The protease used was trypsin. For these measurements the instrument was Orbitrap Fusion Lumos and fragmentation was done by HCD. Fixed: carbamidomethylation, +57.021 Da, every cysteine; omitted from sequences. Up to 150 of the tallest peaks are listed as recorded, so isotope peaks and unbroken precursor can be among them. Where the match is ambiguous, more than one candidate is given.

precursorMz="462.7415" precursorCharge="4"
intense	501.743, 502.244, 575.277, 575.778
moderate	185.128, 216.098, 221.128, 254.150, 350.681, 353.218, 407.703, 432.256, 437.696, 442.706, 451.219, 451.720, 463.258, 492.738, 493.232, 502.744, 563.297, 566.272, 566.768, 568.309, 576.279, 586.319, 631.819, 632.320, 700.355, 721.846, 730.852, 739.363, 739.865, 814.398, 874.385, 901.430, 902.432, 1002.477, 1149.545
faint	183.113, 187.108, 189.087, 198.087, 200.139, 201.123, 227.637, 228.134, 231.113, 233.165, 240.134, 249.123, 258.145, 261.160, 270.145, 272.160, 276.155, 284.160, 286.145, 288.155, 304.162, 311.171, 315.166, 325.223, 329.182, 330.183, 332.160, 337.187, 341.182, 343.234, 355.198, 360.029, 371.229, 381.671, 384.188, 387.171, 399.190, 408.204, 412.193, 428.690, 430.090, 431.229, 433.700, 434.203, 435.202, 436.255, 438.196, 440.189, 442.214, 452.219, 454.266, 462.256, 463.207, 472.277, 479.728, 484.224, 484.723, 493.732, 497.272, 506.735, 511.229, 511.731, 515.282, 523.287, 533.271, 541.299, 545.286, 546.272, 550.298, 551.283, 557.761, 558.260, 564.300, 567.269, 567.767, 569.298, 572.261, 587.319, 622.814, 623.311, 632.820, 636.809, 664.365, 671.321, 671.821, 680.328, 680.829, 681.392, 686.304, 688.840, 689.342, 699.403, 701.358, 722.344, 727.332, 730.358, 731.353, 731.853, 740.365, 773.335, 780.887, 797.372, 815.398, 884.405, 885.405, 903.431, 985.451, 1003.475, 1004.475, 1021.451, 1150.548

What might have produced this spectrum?
#1 LASVTNLFTSNHMREK: 99%

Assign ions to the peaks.
183.113	VT-H2O internal
185.128	b(2)
187.108	SV internal
189.087	TS internal
198.087	TN-H2O internal
200.139	NL-CO internal
201.123	VT internal
216.098	TN internal
221.128	FT-CO internal
228.134	NL internal
231.113	FT-H2O internal
233.165	LF-CO internal
249.123	FT internal
254.150	b(3)-H2O
258.145	y(2)-H2O
261.160	LF internal
270.145	SVT-H2O internal
272.160	b(3)
276.155	y(2)
288.155	SVT internal
311.171	TNL-H2O internal
315.166	VTN internal
329.182	TNL internal
330.183	TNL internal isotope
343.234	a(4)
350.681	y(5)++
353.218	b(4)-H2O
371.229	b(4)
399.190	y(6)-NH3++
407.703	y(6)++
408.204	y(6)++ isotope
432.256	y(3)
440.189	TSNH internal
442.214	y(7)-H2O++
442.706	y(7)-NH3++
451.219	y(7)++
451.720	y(7)++ isotope
452.219	y(7)++ 2nd isotope
454.266	b(5)-H2O
472.277	b(5)
492.738	y(8)-H2O++
493.232	y(8)-NH3++
493.732	y(8)-NH3++ isotope
501.743	y(8)++
502.244	y(8)++ isotope
502.744	y(8)++ 2nd isotope
545.286	y(4)-H2O
546.272	y(4)-NH3
563.297	y(4)
564.300	y(4) isotope
566.272	y(9)-H2O++
568.309	b(6)-H2O
569.298	b(6)-NH3
575.277	y(9)++
575.778	y(9)++ isotope
576.279	y(9)++ 2nd isotope
586.319	b(6)
587.319	b(6) isotope
622.814	y(10)-H2O++
623.311	y(10)-NH3++
631.819	y(10)++
632.320	y(10)++ isotope
632.820	y(10)++ 2nd isotope
680.328	y(11)-NH3++
680.829	y(11)-NH3++ isotope
681.392	b(7)-H2O
688.840	y(11)++
689.342	y(11)++ isotope
699.403	b(7)
700.355	y(5)
701.358	y(5) isotope
730.358	y(12)-H2O++
730.852	y(12)-NH3++
731.353	y(12)-NH3++ isotope
731.853	y(12)-NH3++ 2nd isotope
739.363	y(12)++
739.865	y(12)++ isotope
740.365	y(12)++ 2nd isotope
797.372	y(6)-NH3
814.398	y(6)
815.398	y(6) isotope
884.405	y(7)-NH3
885.405	y(7)-NH3 isotope
901.430	y(7)
902.432	y(7) isotope
903.431	y(7) 2nd isotope
985.451	y(8)-NH3
1002.477	y(8)
1003.475	y(8) isotope
1004.475	y(8) 2nd isotope
1149.545	y(9)
1150.548	y(9) isotope

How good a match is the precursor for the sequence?
We calculate m/z 462.7413, so the error is +0.5 ppm.

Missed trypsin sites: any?
1, located after R14.

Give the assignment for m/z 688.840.
m/z 688.840 is assigned as y(11)++, that is, the last 11 residues (NLFTSNHMREK), charge 2+.